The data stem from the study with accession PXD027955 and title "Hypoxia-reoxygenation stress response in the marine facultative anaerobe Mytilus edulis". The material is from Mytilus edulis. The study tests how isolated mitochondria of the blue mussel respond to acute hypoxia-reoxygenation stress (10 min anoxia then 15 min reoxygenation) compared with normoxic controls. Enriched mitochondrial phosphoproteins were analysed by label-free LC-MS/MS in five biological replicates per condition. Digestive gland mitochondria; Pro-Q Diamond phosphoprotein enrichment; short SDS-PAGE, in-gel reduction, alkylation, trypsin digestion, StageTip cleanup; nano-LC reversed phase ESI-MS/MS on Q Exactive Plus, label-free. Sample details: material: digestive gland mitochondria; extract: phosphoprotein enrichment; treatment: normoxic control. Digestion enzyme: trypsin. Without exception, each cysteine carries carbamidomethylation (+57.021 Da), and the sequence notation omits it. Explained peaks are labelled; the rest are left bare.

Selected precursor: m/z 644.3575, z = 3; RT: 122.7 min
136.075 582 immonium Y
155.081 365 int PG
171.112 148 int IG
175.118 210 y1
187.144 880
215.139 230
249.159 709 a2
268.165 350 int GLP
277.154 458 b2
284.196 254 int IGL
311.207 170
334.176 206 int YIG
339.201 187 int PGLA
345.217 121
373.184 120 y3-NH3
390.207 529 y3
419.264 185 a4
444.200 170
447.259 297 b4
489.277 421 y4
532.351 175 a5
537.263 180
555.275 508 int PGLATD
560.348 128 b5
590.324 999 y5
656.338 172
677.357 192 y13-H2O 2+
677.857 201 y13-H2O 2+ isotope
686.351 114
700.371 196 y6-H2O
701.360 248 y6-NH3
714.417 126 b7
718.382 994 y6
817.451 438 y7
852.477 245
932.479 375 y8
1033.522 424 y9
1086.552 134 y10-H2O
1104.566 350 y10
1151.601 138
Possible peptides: {"LYIGLPGLATDVQTVSQR": 0.99}
Modifications: none; Chemical formula: C86H143N23O27; Error: -0.9 ppm; Intensity explained: 81%; Protein match: Proteasome subunit beta (MEDL_2024, A0A8S3PRZ5); Location: 49-66; Neutral mass: 1930.051 Da; Stretches of unproven order: L1-Y2, I3-G4, P6-G7, S16-Q17